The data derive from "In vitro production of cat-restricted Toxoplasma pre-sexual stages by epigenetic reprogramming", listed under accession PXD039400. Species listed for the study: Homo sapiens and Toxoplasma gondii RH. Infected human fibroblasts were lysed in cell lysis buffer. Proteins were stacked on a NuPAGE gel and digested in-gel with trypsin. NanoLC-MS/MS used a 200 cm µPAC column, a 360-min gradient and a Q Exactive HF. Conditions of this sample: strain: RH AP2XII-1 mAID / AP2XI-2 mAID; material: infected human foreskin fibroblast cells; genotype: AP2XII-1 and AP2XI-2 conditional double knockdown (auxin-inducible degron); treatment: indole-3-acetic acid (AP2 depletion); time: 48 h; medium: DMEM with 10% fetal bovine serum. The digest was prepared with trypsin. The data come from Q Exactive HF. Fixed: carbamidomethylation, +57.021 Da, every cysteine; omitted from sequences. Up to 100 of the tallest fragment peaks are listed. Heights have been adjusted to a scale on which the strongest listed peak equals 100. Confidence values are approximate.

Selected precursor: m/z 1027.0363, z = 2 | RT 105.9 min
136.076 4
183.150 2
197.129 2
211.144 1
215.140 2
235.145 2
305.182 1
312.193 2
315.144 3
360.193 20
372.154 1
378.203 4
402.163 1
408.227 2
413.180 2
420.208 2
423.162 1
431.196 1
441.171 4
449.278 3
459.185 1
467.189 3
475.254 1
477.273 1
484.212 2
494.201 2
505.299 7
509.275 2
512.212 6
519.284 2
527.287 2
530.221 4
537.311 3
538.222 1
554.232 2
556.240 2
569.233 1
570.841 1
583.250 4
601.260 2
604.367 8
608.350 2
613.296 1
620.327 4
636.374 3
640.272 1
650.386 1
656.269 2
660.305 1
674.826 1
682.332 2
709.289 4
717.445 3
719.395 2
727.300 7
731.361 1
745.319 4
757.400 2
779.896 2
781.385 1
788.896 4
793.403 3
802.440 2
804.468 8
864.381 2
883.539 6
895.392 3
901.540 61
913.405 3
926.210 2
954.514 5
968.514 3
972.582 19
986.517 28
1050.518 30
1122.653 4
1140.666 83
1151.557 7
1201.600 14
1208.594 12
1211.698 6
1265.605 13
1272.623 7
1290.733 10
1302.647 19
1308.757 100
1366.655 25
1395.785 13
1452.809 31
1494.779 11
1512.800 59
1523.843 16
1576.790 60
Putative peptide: AGADGSAAGSPAPAAPSIVGTLSK
Match confidence: 99%
Molecular formula: C87H145N25O32 | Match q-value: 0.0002 | Protein match: RNA recognition motif-containing protein (TGRH88_015820, A0A7J6KBS0) | Protein positions: 413-436
Marked peaks: 197.13 int TL-H2O, 215.14 int TL, 372.15 b5, 408.23 int PAPAA, 441.17 b6-H2O, 459.19 b6, 505.30 y5, 512.21 b7-H2O, 530.22 b7, 570.84 y12++, 583.25 b8-H2O, 601.26 b8, 604.37 y6, 640.27 b9-H2O, 717.45 y7, 727.30 b10-H2O, 745.32 b10, 883.54 y9-H2O, 895.39 b12-H2O, 901.54 y9, 913.41 b12, 972.58 y10, 1122.65 y12-H2O, 1140.67 y12, 1211.70 y13, 1290.73 y14-H2O, 1308.76 y14, 1395.79 y15, 1452.81 y16, 1523.84 y17